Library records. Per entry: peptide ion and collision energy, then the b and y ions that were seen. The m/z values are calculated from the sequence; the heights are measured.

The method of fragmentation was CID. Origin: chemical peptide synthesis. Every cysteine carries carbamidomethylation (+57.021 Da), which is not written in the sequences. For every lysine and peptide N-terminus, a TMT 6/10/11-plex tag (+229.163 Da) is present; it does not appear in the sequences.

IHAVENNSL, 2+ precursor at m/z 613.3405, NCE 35
- 219.1339 13 y2
- 325.7130 40 b4^2
- 333.1768 40 y3
- 343.2543 95 b1
- 390.2343 122 b5^2
- 447.2198 283 y4
- 480.3132 203 b2
- 504.2772 729 b7^2
- 547.7932 999 b8^2
- 551.3503 270 b3
- 576.2624 149 y5
- 650.4187 756 b4
- 675.3308 54 y6
- 746.3679 54 y7
- 779.4613 432 b5
- 883.4268 54 y8
- 893.5042 203 b6
- 1007.5472 27 b7

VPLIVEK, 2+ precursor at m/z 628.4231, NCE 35
- 329.2386 420 b1
- 376.2757 90 y1
- 464.3075 40 y6^2
- 505.3183 80 y2
- 539.3754 40 b3
- 604.3867 110 y3
- 652.4595 50 b4
- 717.4708 60 y4
- 751.5280 30 b5
- 830.5549 10 y5
- 880.5705 50 b6
- 927.6076 999 y6

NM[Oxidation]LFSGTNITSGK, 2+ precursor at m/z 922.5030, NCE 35
- 433.2972 333 y2
- 520.3292 333 y3
- 621.3769 666 y4
- 751.4010 333 b4
- 848.5039 333 y6
- 895.4545 666 b6
- 1006.5731 666 y8
- 1093.6051 999 y9
- 1240.6735 666 y10

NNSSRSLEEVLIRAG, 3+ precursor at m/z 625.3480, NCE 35
- 303.1775 65 y3
- 344.2131 65 b1
- 379.2320 22 y7^2
- 394.7143 217 b5^2
- 416.2616 239 y4
- 438.2303 196 b6^2
- 443.7533 65 y8^2
- 458.2561 282 b2
- 494.7723 152 b7^2
- 500.2953 43 y9^2
- 529.3456 760 y5
- 543.8113 130 y10^2
- 545.2881 348 b3
- 559.2936 717 b8^2
- 628.4141 87 y6
- 632.3201 87 b4
- 665.3779 65 y12^2
- 673.3491 695 b10^2
- 708.8939 109 y13^2
- 729.8911 999 b11^2
- 757.4567 521 y7
- 765.9153 217 y14^2
- 786.4332 348 b12^2
- 788.4212 65 b5
- 864.4837 43 b13^2
- 886.4993 174 y8
- 999.5833 87 y9
- 1086.6154 152 y10

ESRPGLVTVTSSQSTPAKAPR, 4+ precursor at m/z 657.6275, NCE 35
- 272.1717 72 y2
- 301.6766 116 b3^2
- 323.8730 14 y7^3
- 343.2088 72 y3
- 352.8836 14 y8^3
- 359.2128 101 b1
- 378.7137 43 b5^2
- 386.2556 43 y5^2
- 435.2558 362 b6^2
- 446.2448 14 b2
- 453.5912 29 y11^3
- 484.7899 72 b7^2
- 485.3058 159 y7^2
- 487.2737 87 y12^3
- 520.2965 29 y13^3
- 528.8218 116 y8^2
- 535.3138 174 b8^2
- 553.9791 72 y14^3
- 584.8480 333 b9^2
- 587.0019 101 y15^3
- 592.8511 145 y9^2
- 602.3459 116 b3
- 624.6966 87 y16^3
- 635.3718 811 b10^2
- 636.3671 999 y10^2
- 643.7037 101 y17^3
- 676.0547 43 y18^3
- 678.8879 188 b11^2
- 679.8831 87 y11^2
- 699.3987 72 b4
- 700.4667 101 y4
- 722.4039 188 b12^2
- 728.0884 43 y19^3
- 730.4069 449 y12^2
- 757.0991 478 y20^3
- 762.4337 159 b18^3
- 771.5038 87 y5
- 779.9412 232 y13^2
- 786.4332 333 b13^2
- 818.4637 232 b20^3
- 829.9492 449 b14^2
- 830.4650 217 y14^2
- 868.5566 217 y6
- 869.5042 159 b6
- 880.4730 217 b15^2
- 936.5413 58 y16^2
- 965.0519 29 y17^2
- 968.5726 29 b7
- 969.6043 29 y7
- 1013.5784 217 y18^2
- 1056.6364 72 y8